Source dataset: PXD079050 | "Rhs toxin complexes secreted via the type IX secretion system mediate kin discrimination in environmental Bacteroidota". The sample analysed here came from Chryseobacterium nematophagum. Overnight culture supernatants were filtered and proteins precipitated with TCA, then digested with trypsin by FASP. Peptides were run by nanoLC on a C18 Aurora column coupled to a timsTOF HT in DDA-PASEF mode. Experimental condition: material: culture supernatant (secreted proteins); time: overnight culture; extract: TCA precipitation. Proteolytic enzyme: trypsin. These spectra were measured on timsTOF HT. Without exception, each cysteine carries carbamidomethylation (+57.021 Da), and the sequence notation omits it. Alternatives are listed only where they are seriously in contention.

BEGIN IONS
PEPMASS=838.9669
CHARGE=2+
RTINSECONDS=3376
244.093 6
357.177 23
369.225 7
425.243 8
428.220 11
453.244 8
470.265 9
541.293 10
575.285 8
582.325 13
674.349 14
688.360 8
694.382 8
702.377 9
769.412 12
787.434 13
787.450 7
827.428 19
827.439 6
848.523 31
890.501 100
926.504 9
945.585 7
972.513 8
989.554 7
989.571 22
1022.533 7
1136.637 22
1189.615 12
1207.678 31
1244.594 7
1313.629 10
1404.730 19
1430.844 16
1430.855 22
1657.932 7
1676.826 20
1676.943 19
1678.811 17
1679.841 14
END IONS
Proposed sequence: INEIAFVPVVGEVYK
Reliability: 0.90
Calculated mass: 1675.9185 Da; Explained intensity: 44%; Bond coverage: 6 of 14; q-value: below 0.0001; Protein's organism: Chryseobacterium nematophagum
Fragment assignments: y6 at 694.382; y8 at 890.501; y9 at 989.571; y10 at 1136.637; y11 at 1207.678; b3 at 357.177; b4 at 470.265; b5 at 541.293; b6 at 688.360; b7 at 787.434; b7-H2O at 769.412; int NE at 244.093